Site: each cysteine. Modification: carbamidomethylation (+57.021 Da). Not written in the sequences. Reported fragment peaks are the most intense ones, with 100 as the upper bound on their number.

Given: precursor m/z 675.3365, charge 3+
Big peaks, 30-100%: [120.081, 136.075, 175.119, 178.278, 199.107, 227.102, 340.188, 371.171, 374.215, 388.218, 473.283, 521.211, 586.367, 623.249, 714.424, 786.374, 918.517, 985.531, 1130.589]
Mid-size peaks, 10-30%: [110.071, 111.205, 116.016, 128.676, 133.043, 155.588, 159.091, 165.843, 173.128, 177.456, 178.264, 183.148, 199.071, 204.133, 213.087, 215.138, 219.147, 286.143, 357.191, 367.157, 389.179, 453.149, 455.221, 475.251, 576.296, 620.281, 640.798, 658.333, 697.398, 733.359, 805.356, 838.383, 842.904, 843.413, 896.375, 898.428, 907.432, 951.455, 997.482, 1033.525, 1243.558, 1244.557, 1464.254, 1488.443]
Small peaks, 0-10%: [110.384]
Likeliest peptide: IPEISIQDMTAQVTSPSGK plus a sodium ion in place of a proton (+21.982 Da), site not determined [weak]
Fragment ions: 183.148 is a2, 204.133 is y2, 340.188 is b3, 388.218 is y4, 475.251 is y5, 576.296 is y6, 658.333 is y7-NH3, 786.374 is y15++, 842.904 is y16++, 843.413 is y16++ M+1, 898.428 is y17-H2O++, 907.432 is y17++, 1243.558 is y12, 1244.557 is y12 M+1

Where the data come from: Origin (species): Homo sapiens. Sample conditions: material: conditioned medium; strain: follower subpopulation. Proteins were proteolysed with trypsin. These are HCD spectra acquired on Thermo Orbitrap Fusion Lumos Tribrid.